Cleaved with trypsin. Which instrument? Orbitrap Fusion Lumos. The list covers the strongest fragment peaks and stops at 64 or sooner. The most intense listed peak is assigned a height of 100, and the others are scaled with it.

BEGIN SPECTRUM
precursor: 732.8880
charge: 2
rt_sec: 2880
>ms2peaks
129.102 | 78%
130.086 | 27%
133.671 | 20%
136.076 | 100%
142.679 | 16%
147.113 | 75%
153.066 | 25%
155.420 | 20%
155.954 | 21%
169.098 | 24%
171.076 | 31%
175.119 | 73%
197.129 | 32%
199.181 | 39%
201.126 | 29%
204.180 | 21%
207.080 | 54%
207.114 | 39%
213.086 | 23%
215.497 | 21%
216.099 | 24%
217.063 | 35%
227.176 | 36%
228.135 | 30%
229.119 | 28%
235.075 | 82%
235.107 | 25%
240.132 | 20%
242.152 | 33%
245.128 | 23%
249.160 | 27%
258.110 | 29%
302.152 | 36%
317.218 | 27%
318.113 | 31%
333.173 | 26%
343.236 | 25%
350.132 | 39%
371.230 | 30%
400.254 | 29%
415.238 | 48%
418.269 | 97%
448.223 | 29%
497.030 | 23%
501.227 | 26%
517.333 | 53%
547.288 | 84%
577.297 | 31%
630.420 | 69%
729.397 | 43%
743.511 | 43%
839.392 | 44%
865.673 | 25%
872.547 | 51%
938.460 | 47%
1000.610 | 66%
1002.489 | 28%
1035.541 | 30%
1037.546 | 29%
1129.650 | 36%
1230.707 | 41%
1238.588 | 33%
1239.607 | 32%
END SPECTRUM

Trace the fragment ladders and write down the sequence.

For precursor m/z 732.8880 and charge 2+: neutral mass 1463.761 Da.

y series, read from the C-terminus, starting from water plus a proton (19.018):
y1 147.113: +128.095 = K
y3 317.218: +170.105 = a gap that could be A + V, or G + L/I
y4 418.269: +101.051 = T
y5 517.333: +99.064 = V
y6 630.420: +113.087 = L/I
y7 743.511: +113.091 = L/I
y8 872.547: +129.036 = E
y9 1000.610: +128.063 = Q
y10 1129.650: +129.040 = E
y11 1230.707: +101.057 = T
Subtracting the last y ion from MH+: 234.06 = a gap that could be C + M, or M(+15.99) + S

So far the sequence reads <234.06>TEQELLVT<170.105>K, with masses in place of the unread parts. Leu and Ile weigh the same, so both are written L.

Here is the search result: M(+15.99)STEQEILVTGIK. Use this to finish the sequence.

Gap 234.06 -> M(+15.99)S (234.067)
Gap 170.105 -> GI (170.106)
The whole peptide comes to 1463.754 Da, against 1463.761 measured.

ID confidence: 99%
Assignments:
  147.113 y_1
  317.218 y_3
  418.269 y_4
  517.333 y_5
  630.420 y_6
  743.511 y_7
  872.547 y_8
  1000.610 y_9
  1129.650 y_10
  1230.707 y_11
  235.075 b_2
  129.102 y_1-18
  130.086 y_1-17
  400.254 y_4-18
  171.076 b_2-64
  217.063 b_2-18
  318.113 b_3-18
  207.080 a_2
  371.230 internal-LVTG